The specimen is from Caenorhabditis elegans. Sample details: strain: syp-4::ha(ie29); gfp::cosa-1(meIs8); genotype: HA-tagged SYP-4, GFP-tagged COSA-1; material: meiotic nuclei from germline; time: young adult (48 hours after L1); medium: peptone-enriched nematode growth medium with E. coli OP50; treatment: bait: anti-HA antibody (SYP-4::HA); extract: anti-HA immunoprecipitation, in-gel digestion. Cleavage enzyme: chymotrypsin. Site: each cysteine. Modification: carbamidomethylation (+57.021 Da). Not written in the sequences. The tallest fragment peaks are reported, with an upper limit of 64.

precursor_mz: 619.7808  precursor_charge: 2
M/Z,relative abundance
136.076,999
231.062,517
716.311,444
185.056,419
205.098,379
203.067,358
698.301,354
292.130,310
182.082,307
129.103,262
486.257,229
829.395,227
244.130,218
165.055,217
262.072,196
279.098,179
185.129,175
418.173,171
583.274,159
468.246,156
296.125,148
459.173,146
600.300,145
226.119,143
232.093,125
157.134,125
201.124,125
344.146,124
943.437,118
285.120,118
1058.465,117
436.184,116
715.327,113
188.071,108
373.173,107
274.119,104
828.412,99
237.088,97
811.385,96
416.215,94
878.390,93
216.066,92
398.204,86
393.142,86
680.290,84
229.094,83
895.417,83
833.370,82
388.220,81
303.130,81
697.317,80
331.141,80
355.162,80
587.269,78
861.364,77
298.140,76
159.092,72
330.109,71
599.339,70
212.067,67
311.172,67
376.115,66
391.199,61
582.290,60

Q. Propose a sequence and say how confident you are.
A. DDLDKELNNY - very high, 99%

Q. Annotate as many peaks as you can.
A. 182.08 is y_1; 296.13 is y_2; 895.42 is y_7; 231.06 is b_2; 344.15 is b_3; 459.17 is b_4; 587.27 is b_5; 716.31 is b_6; 829.40 is b_7; 943.44 is b_8; 279.10 is y_2-17; 393.14 is y_3-17; 878.39 is y_7-17; 698.30 is b_6-18; 811.39 is b_7-18; 203.07 is a_2; 229.09 is int NN; 244.13 is int DK; 355.16 is int DKE-18; 373.17 is int DKE; 486.26 is int LDKE; 136.08 is imm Y

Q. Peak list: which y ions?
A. y1, y2 and y7.